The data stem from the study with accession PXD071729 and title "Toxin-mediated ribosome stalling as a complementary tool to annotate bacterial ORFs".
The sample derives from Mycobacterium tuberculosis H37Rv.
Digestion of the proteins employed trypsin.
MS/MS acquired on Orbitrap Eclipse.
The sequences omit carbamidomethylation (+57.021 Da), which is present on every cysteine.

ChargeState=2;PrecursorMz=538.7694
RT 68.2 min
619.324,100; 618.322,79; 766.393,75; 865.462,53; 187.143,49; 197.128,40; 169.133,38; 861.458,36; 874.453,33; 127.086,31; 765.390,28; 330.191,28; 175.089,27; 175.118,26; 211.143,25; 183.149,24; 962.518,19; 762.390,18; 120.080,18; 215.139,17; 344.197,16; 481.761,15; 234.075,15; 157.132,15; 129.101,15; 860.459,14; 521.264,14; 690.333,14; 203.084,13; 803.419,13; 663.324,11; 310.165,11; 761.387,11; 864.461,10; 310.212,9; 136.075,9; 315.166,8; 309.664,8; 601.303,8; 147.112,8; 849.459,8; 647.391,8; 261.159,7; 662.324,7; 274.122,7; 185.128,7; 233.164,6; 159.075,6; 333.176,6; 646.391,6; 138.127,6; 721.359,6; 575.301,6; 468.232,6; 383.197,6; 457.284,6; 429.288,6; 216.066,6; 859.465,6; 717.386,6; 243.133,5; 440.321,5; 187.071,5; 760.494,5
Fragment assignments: 147.112 is y1; 333.176 is y3; 575.301 is y5; 690.333 is y6; 803.419 is y7; 874.453 is y8; 203.084 is b2; 274.122 is b3; 129.101 is y1-H2O; 315.166 is y3-H2O; 175.089 is a2
ID: AMALDELEGK [0.90]
PTMs: none; Molecular formula: C45H77N11O17S; Precursor mass error: +2.1 ppm; Matched intensity: 13%; Bonds covered: 6 of 9; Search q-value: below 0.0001; Source protein: VWA domain-containing protein (Rv2425c, P71923); Residues: 165-174; Taxon: Mycobacterium tuberculosis
Looks chimeric with: LPVFPSATSR [z=2] - 175.118 is y1; 211.143 is b2; 310.212 is b3; 457.284 is b4; 521.264 is y5; 618.322 is y6; 765.390 is y7; 864.461 is y8